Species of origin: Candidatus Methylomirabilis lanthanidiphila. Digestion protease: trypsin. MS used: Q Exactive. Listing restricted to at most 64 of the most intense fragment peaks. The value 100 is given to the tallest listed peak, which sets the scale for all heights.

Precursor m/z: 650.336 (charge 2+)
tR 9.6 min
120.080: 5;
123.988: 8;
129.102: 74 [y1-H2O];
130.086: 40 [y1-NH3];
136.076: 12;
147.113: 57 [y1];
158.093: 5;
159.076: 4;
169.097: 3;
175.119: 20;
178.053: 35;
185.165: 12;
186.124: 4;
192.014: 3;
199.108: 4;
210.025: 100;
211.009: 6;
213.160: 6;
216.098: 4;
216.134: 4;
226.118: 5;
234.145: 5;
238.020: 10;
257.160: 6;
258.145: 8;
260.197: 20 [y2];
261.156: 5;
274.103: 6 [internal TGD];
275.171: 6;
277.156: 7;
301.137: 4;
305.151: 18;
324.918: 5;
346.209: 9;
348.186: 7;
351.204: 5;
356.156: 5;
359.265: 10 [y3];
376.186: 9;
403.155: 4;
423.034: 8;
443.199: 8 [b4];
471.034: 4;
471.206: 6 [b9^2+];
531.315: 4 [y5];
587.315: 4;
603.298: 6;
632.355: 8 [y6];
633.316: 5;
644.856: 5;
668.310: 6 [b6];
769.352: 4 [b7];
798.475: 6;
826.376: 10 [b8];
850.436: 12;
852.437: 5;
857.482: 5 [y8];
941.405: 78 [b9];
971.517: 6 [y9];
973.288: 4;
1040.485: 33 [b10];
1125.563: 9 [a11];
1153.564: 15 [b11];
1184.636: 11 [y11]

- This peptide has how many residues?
  It has 12 residues.

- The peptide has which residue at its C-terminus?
  K = lysine.

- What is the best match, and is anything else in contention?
  N[+0.9840]GRNPQTGDVIK
Estimated probability: 98%
Other possibilities: -

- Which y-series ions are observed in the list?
  y1, y2, y3, y5, y6, y8, y9 and y11.

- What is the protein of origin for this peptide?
  Transcriptional regulator (MELA_02604, A0A564ZLK9), residues 59 to 70.

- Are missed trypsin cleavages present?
  Missed sites: 1, after R3.